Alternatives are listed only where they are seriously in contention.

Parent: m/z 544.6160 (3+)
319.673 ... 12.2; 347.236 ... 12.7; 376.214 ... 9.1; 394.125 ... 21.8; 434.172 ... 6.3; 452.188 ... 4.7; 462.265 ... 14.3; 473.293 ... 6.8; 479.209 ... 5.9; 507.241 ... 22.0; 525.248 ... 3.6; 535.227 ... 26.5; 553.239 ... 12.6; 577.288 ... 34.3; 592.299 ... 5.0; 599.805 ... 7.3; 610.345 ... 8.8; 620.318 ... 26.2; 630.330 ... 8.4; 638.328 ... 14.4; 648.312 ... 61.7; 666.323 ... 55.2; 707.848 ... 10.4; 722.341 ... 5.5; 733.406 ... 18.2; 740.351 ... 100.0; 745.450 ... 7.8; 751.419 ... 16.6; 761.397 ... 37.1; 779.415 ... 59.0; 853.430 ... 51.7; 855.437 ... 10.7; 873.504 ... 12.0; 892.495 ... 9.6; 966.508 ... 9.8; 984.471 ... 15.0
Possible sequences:
- EQH(+57.02)TLIIYDDLSK (40%)
- (+57.02)-EQHTLIIYDDLSK (25%)
- E(+57.02)QHTLIIYDDLSK (5%)
Measured neutral mass: 1630.826 Da
Fragment assignments for the first candidate:
319.673 ... 12.2 = unknown; 347.236 ... 12.7 = y(3)+; 376.214 ... 9.1 = unknown; 394.125 ... 21.8 = int. YDD; 434.172 ... 6.3 = b(3)-H2O+; 452.188 ... 4.7 = b(3)+; 462.265 ... 14.3 = y(4)+; 473.293 ... 6.8 = unknown; 479.209 ... 5.9 = unknown; 507.241 ... 22.0 = unknown; 525.248 ... 3.6 = a(4)+; 535.227 ... 26.5 = b(4)-H2O+; 553.239 ... 12.6 = b(4)+; 577.288 ... 34.3 = y(5)+; 592.299 ... 5.0 = unknown; 599.805 ... 7.3 = unknown; 610.345 ... 8.8 = unknown; 620.318 ... 26.2 = unknown; 630.330 ... 8.4 = unknown; 638.328 ... 14.4 = a(5)+; 648.312 ... 61.7 = b(5)-H2O+; 666.323 ... 55.2 = b(5)+; 707.848 ... 10.4 = unknown; 722.341 ... 5.5 = y(6)-H2O+; 733.406 ... 18.2 = unknown; 740.351 ... 100.0 = y(6)+; 745.450 ... 7.8 = unknown; 751.419 ... 16.6 = a(6)+; 761.397 ... 37.1 = b(6)-H2O+; 779.415 ... 59.0 = b(6)+; 853.430 ... 51.7 = y(7)+; 855.437 ... 10.7 = unknown; 873.504 ... 12.0 = unknown; 892.495 ... 9.6 = b(7)+; 966.508 ... 9.8 = y(8)+; 984.471 ... 15.0 = unknown

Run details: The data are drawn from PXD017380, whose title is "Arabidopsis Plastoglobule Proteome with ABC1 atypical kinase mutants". organism=Arabidopsis thaliana. Conditions of this sample: strain: Col-0; time: 2.5 weeks growth; medium: soil, 16 hour photoperiod. The sample was digested using trypsin. Mass spectrometer: Q Exactive.